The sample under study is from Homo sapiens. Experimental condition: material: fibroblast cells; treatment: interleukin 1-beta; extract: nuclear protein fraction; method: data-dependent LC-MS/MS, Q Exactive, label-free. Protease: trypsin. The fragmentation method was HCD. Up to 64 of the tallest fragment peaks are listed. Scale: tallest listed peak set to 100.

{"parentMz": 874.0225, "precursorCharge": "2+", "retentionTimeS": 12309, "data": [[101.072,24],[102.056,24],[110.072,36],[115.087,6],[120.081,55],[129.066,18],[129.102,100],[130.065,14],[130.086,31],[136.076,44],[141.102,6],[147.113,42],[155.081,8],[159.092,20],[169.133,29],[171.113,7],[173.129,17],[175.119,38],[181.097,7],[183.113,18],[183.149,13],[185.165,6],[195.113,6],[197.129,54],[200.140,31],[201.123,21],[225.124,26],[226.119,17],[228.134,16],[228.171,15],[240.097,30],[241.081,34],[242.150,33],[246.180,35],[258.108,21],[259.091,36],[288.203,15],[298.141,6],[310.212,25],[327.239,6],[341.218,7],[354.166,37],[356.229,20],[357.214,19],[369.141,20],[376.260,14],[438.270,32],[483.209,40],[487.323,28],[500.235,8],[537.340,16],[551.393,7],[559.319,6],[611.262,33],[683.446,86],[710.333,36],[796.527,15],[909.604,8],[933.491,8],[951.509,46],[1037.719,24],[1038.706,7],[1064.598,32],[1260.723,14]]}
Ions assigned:
Imm-Q 101.072
Imm-E 102.056
y1-H2O+ 129.102
y1-NH3+ 130.086
y1+ 147.113
a2+ 197.129
b2+ 225.124
y2-H2O+ 228.171
y2+ 246.180
int IPV 310.212
int VLQ 341.218
b3+ 354.166
y3-H2O+ 356.229
y3-NH3+ 357.214
int PVLQ 438.270
b4+ 483.209
y4+ 487.323
int LEEQ 500.235
int PVLQV 537.340
b5+ 611.262
y6+ 683.446
b6+ 710.333
y7+ 796.527
y8+ 909.604
b8-H2O+ 933.491
b8+ 951.509
y9+ 1037.719
b9+ 1064.598
b11+ 1260.723
Match: [Gln->pyro-Glu]-QLEEQVKLIPVLQVK
P(correct): 0.99
Modified residues: cyclisation to pyroglutamate on the N-terminus
Protein match: KN motif and ankyrin repeat domain-containing protein 2 (KANK2, Q63ZY3)
Protein positions: 201-215
Species: Homo sapiens
Observed mass: 1746.030 Da
Residues whose order the peaks leave open: Q1-L2, P10-V11, L12-Q13